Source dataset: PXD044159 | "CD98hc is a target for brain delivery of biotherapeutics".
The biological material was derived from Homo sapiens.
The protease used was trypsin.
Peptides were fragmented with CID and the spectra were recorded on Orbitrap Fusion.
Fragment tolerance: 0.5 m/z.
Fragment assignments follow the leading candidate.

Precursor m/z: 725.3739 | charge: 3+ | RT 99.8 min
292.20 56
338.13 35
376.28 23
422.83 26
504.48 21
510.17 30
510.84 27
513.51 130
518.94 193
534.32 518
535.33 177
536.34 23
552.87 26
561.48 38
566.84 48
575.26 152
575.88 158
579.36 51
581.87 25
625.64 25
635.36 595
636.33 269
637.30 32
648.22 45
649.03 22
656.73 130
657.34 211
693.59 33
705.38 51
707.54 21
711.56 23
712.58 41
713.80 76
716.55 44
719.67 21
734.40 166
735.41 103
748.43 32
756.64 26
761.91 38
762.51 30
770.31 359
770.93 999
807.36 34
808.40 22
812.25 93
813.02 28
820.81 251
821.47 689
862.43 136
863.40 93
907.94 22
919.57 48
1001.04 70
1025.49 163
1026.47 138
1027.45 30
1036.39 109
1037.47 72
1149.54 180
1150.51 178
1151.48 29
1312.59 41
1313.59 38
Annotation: [(338.13, "y2 +YR"), (534.32, "y4 +PV"), (635.36, "y5 +T"), (734.40, "y6 +V"), (862.43, "y7 +Q"), (1025.49, "y8 +Y"), (513.51, "y8++"), (579.36, "b3 +[TMT6plex]-SYV"), (807.36, "b5 +NN"), (1036.39, "b7 +ND"), (518.94, "b7++"), (1149.54, "b8 +I"), (575.26, "b8++"), (1312.59, "b9 +Y"), (656.73, "b9++"), (770.31, "b11++ +QV"), (820.81, "b12++ +T"), (535.33, "y4 isotope"), (636.33, "y5 isotope"), (735.41, "y6 isotope"), (808.40, "b5 isotope"), (863.40, "y7 isotope"), (1037.47, "b7 isotope"), (1313.59, "b9 isotope")]
Top hit: [TMT6plex]-SYVNNNDIYQVTPVYR
Reliability: 99%
Precursor error: -0.4 ppm
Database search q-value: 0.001
From protein: Tubulointerstitial nephritis antigen-like (TINAGL1, Q9GZM7)
Residues: 330-345
Observed mass: 2173.100 Da
Specificity: one end was not made by the enzyme